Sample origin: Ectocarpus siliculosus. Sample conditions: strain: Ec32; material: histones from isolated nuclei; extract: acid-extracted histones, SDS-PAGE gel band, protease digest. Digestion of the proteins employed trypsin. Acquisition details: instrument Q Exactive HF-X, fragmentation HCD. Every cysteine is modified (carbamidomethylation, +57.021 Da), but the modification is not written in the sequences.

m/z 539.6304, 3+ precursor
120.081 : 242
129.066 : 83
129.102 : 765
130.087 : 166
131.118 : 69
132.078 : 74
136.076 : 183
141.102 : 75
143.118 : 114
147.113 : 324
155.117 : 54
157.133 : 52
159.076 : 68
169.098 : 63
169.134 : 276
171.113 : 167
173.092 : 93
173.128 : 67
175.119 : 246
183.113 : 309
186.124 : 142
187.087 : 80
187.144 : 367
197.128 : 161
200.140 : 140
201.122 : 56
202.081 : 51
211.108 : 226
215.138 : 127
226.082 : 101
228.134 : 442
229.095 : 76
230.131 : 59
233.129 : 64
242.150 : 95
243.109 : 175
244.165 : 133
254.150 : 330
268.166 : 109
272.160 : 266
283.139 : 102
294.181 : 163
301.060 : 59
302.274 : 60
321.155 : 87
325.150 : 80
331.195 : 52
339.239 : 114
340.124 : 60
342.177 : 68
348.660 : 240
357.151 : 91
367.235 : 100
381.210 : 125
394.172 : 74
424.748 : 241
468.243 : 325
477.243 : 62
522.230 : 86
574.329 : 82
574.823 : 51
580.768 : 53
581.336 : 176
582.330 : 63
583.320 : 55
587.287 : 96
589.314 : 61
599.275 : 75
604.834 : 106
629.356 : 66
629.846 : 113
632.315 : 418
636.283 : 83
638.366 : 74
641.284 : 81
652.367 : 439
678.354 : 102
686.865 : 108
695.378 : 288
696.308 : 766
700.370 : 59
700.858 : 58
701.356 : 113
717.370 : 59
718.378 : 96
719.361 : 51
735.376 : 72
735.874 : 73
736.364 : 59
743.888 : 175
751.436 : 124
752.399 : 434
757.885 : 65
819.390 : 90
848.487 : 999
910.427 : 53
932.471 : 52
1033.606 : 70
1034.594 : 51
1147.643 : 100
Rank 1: LNNQNGKPVALSSFK (99%)
PTMs: none
Monoisotopic mass: 1615.8682 Da
Error: +0.7 ppm
Observed mass: 1615.869 Da
Order taken from the database: G6-K7, A10-L11
Identified fragments:
y1 147.113
y2 294.181
y3 381.210
y4 468.243
y6 652.367
y7 751.436
y8 848.487
y8²⁺ 424.748
y10 1033.606
y11 1147.643
y11²⁺ 574.329
y13²⁺ 695.378
y14²⁺ 752.399
b2 228.134
b3 342.177
y1-H2O 129.102
y1-NH3 130.087
y12-H2O²⁺ 629.356
y12-NH3²⁺ 629.846
y13-NH3²⁺ 686.865
y14-NH3²⁺ 743.888
b2-NH3 211.108
b3-NH3 325.150
a2 200.140
int(ALS-H2O) 254.150
int(PVA) 268.166
int(ALS) 272.160
int(NNQ) 357.151
Imm-F 120.081